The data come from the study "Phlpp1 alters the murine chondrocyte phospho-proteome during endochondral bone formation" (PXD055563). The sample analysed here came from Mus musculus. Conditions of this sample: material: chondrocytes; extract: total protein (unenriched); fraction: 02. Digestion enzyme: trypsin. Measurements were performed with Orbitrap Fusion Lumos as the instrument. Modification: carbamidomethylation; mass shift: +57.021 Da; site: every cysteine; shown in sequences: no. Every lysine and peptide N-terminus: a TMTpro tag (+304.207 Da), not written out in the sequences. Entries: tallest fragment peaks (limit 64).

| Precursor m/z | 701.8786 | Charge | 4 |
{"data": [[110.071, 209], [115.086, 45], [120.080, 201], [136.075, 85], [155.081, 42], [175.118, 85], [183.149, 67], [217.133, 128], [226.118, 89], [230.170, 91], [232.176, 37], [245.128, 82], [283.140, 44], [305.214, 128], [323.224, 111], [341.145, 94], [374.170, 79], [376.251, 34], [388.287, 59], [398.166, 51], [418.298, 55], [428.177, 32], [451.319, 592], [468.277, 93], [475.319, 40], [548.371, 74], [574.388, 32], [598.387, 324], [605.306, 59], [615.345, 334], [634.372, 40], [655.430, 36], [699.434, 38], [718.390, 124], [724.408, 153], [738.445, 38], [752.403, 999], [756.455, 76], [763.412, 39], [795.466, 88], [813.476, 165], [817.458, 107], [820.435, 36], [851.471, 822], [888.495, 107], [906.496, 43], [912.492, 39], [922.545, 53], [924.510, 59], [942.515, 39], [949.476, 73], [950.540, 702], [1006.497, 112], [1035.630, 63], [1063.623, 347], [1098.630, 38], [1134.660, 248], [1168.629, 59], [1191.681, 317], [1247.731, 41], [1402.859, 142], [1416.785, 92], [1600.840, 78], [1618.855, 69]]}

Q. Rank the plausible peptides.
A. YFHVVIAGPQDSPFEGGTFK
Assignment confidence: near certain, 99%
Next best: n/a

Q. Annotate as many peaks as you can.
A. 752.403 b3, 851.471 b4, 950.540 b5, 451.319 y1, 1063.623 b6, 615.345 b2, 598.387 y2, 1191.681 b8, 1134.660 b7, 110.071 immonium H, 120.080 immonium F, 813.476 y5, 724.408 a3, 217.133 internal-PF-CO, 305.214 tag ion, 341.145 internal-PQD, 468.277 b1, 1416.785 b10, 226.118 internal-PQ, 795.466 y5-H2O, 136.075 immonium Y, 245.128 internal-PF, 374.170 internal-PFE, 1600.840 b12-H2O, 756.455 y4, 1618.855 b12, 1035.630 a6, 1168.629 y8-H2O, 924.510 y6-H2O, 922.545 a5, 398.166 internal-GPQD, 283.140 internal-GPQ, 155.081 internal-GP, 942.515 y6, 738.445 y4-H2O, 699.434 y3, 428.177 internal-PQDS

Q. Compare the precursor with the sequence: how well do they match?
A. That is an error of +0.8 ppm, since the calculated m/z is 701.8780.